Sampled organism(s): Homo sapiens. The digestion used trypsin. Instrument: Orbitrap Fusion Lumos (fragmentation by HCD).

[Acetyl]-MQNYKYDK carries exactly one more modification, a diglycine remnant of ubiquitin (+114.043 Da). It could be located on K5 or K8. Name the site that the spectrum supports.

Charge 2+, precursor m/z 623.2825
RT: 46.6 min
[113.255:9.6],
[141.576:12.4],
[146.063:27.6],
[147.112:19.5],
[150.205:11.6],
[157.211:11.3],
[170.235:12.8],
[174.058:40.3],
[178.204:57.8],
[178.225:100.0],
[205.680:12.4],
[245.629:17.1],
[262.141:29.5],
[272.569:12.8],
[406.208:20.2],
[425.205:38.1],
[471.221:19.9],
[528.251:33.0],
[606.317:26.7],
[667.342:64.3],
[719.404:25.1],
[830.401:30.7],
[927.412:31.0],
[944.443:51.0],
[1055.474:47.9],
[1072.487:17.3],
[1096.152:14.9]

y1 at 147.112, y2 at 262.141 and y3 at 425.205: consistent with K5, not with K8. The location is K5: [Acetyl]-MQNYK[GG]YDK.

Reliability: 99%
Interpreted peaks: 667.342 [y4]; 944.443 [y6]; 1055.474 [y7-17]; 174.058 [b1]; 425.205 [y3]; 528.251 [y7-17^2]; 927.412 [y6-17]; 830.401 [y5]; 262.141 [y2]; 146.063 [a1]; 406.208 [internal YK[GG]]; 147.112 [y1]; 1072.487 [y7]